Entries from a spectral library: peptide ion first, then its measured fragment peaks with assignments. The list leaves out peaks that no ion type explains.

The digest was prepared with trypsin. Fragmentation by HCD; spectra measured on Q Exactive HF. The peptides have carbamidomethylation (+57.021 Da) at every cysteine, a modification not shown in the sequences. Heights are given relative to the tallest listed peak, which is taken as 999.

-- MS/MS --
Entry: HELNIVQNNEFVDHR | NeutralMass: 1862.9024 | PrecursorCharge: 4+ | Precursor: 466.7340
101.071 | 116 "Imm-Q"
110.072 | 355 "Imm-H"
120.081 | 109 "Imm-F"
175.119 | 262 "y1"
226.082 | 97 "NE-H2O internal"
228.134 | 55 "LN internal"
229.094 | 41 "NN internal"
239.113 | 73 "a2"
243.108 | 41 "QN internal"
244.091 | 46 "NE internal"
249.098 | 57 "b2-H2O"
267.108 | 317 "b2"
294.168 | 60 "y2-H2O"
312.177 | 999 "y2"
362.182 | 144 "b3-H2O"
380.193 | 118 "b3"
392.688 | 35 "y6-H2O++"
427.204 | 159 "y3"
476.224 | 36 "b4-H2O"
494.235 | 661 "b4"
526.274 | 133 "y4"
570.762 | 77 "y9-H2O++"
571.259 | 131 "y9-NH3++"
579.324 | 155 "a5"
590.295 | 51 "b5-NH3"
607.319 | 454 "b5"
673.342 | 188 "y5"
802.382 | 58 "y6"
916.428 | 59 "y7"
1030.469 | 52 "y8"
Chance of being right: 99%

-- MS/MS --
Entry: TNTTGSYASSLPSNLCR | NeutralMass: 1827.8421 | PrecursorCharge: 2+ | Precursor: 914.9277
136.076 | 45 "Imm-Y"
175.120 | 70 "y1"
185.092 | 63 "PS internal"
188.103 | 23 "a2"
198.087 | 35 "b2-H2O"
199.070 | 34 "b2-NH3"
203.101 | 29 "TT internal"
216.097 | 224 "b2"
299.134 | 104 "b3-H2O"
317.145 | 69 "b3"
318.126 | 41 "y2-NH3"
335.149 | 72 "y2"
400.180 | 39 "b4-H2O"
401.167 | 39 "b4-NH3"
448.234 | 55 "y3"
457.201 | 21 "b5-H2O"
458.187 | 30 "b5-NH3"
544.231 | 42 "b6-H2O"
649.304 | 50 "y5"
708.284 | 42 "b7-NH3"
729.336 | 86 "y6-NH3"
746.360 | 999 "y6"
778.330 | 25 "b8-H2O"
779.319 | 41 "b8-NH3"
859.447 | 152 "y7"
946.477 | 240 "y8"
1033.507 | 457 "y9"
1104.545 | 374 "y10"
1267.606 | 160 "y11"
1354.636 | 84 "y12"
1411.664 | 145 "y13"
Chance of being right: 95%

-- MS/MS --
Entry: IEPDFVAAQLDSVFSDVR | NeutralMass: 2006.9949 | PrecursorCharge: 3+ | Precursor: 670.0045
101.071 | 339 "Imm-Q"
102.055 | 143 "Imm-E"
120.081 | 256 "Imm-F"
175.119 | 159 "y1"
215.138 | 396 "a2"
230.113 | 405 "y4-NH3++"
242.150 | 253 "VAA internal"
243.133 | 267 "b2"
271.138 | 102 "AAQ internal"
274.187 | 999 "y2"
313.187 | 238 "AQL internal"
360.154 | 363 "PDF internal"
384.224 | 185 "AAQL internal"
459.222 | 212 "y4-NH3"
476.248 | 195 "y4"
530.258 | 239 "PDFVA internal"
601.297 | 206 "PDFVAA internal"
623.315 | 627 "y5"
722.379 | 135 "y6"
809.412 | 461 "y7"
924.443 | 500 "y8"
1037.524 | 252 "y9"
Chance of being right: 99%